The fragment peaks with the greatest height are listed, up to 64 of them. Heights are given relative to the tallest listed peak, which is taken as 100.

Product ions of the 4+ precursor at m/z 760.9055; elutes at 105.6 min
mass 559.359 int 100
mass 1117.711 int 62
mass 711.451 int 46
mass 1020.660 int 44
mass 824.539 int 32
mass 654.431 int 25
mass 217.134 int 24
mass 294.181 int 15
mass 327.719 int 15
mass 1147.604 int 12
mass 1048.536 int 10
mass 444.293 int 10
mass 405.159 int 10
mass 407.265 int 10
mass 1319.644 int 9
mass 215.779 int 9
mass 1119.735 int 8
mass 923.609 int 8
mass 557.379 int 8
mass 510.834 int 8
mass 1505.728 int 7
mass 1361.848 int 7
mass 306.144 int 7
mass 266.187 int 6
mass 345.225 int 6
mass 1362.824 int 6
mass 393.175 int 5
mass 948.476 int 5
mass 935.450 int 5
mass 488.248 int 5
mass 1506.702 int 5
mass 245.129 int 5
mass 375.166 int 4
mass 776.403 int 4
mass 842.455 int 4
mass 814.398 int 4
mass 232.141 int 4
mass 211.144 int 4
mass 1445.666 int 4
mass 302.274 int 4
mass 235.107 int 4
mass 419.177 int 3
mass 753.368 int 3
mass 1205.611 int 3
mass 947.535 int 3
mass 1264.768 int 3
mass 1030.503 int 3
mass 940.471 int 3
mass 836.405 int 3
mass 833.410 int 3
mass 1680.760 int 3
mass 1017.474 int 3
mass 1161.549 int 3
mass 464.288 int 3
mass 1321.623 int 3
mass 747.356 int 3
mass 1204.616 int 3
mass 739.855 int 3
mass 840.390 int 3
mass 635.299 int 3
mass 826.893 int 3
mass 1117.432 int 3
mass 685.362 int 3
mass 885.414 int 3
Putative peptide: SAFSLEDGKLVGD[+14.0157]WC[+57.0215]PFPPVLGPLVLGR, probability 95%
Chemical formula: C142H218N34O38S | Monoisotopic mass: 3039.5892 Da | Mass error: +1.2 ppm | Backbone bonds with an ion: 19 of 27 | Stretches of unproven order: S1-F3, L5-E6, D7-K9, D13-C15, G27-R28
Fragment annotation: 211.144 PL internal, 217.134 PF-CO internal, 232.141 y2, 235.107 FS internal, 245.129 PF internal, 294.181 PPV internal, 306.144 b3, 327.719 y6++, 345.225 y3, 375.166 b4-H2O, 393.175 b4, 405.159 C[+57.0215]PF internal, 407.265 PPVL internal, 444.293 y4, 464.288 PPVLG internal, 488.248 b5-H2O, 510.834 y10++, 557.379 y5, 559.359 y11++, 635.299 b6, 654.431 y6, 711.451 y7, 824.539 y8, 840.390 b15++, 923.609 y9, 935.450 b9, 1020.660 y10, 1048.536 b10, 1117.711 y11, 1147.604 b11, 1204.616 b12, 1205.611 b12 isotope, 1264.768 y12, 1361.848 y13

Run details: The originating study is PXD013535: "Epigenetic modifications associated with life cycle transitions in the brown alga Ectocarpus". Taxonomy: Ectocarpus siliculosus. The sample: strain: Ec32; material: histones from isolated nuclei; extract: acid-extracted histones, SDS-PAGE gel band, protease digest. Enzymatic digestion was performed using trypsin. Instrument: Q Exactive HF-X; fragmentation: HCD.